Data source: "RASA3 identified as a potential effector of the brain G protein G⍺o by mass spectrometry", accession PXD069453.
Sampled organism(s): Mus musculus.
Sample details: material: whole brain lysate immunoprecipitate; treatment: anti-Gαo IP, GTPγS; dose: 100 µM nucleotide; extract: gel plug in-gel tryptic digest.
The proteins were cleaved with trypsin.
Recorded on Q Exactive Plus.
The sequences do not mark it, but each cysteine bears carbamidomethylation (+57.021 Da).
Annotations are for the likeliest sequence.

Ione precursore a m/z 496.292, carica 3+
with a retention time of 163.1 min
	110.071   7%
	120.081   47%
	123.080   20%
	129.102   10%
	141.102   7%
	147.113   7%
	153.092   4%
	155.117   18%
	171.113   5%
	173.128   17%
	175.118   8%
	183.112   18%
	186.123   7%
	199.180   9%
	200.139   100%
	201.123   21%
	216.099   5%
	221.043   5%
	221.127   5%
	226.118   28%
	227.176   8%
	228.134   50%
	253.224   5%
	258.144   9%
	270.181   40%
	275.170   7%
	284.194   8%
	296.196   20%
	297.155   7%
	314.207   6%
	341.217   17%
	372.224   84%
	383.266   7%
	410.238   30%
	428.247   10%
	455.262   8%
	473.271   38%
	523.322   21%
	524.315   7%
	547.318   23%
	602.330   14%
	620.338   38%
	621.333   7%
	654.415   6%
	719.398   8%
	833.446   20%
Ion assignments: 147.113: y(1) +K | 275.170: y(2) +Q | 372.224: y(3) +P | 473.271: y(4) +T | 620.338: y(5) +F | 719.398: y(6) +V | 833.446: y(7) +N | 228.134: b(2) +NI | 341.217: b(3) +I | 428.247: b(4) +S | 654.415: b(6) +LL | 129.102: y(1)-H2O | 258.144: y(2)-NH3 | 455.262: y(4)-H2O | 602.330: y(5)-H2O | 410.238: b(4)-H2O | 523.322: b(5)-H2O | 200.139: a(2) | 173.128: IS-CO internal | 183.112: IS-H2O internal | 199.180: II-CO internal | 201.123: IS internal | 226.118: PQ internal | 227.176: II internal | 296.196: IIS-H2O internal | 314.207: IIS internal | 120.081: Imm-F
Top candidate: NIISLLNVFTPQK (prob. 0.99)
Formula: C69H115N17O19
Monoisotopic mass: 1485.8555 Da
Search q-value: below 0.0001
Order not fixed by the main ion series: N1-I2